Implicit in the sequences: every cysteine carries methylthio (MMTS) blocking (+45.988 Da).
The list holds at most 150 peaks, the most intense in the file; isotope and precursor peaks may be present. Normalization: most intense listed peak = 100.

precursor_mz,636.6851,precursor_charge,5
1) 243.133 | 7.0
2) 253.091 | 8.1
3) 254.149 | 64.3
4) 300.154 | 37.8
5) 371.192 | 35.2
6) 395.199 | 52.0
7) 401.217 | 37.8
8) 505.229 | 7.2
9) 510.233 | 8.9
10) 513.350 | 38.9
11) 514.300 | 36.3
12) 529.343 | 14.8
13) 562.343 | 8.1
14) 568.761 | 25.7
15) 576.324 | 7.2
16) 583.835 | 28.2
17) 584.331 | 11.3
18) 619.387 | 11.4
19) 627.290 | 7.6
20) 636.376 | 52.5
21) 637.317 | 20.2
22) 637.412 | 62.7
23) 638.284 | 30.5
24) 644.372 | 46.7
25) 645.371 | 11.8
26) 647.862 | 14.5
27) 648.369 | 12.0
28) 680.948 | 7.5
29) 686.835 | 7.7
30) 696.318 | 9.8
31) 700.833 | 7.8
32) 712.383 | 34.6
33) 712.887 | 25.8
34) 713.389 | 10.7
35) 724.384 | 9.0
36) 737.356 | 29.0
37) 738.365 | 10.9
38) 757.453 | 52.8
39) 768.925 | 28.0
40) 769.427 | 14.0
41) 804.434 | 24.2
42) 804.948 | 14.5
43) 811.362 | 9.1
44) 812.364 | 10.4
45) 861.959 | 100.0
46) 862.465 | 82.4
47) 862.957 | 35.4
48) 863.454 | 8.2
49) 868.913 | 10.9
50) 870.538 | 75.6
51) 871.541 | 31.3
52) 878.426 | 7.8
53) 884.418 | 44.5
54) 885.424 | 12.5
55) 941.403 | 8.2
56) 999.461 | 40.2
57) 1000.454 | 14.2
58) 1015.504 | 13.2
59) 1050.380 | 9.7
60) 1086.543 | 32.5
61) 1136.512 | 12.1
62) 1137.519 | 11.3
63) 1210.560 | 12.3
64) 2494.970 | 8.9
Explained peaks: y3 at 395.20, y4 at 510.23, y9^2+ at 568.76, y6 at 737.36, y6 13C at 738.37, y7 at 884.42, y7 13C at 885.42, y8 at 999.46, y9 at 1136.51, y9 13C at 1137.52
Candidate peptides: {"TGVEGYHDEDGFHGVAMLQHDFVQDYGR": "low"}

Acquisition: The sample was taken from Saccharomyces cerevisiae. Sample conditions: material: whole cell lysate, affinity pulldown eluate; medium: YPD; time: mid-exponential phase. Digestion was done with trypsin. The mass spectrometer used for acquisition was Q Exactive.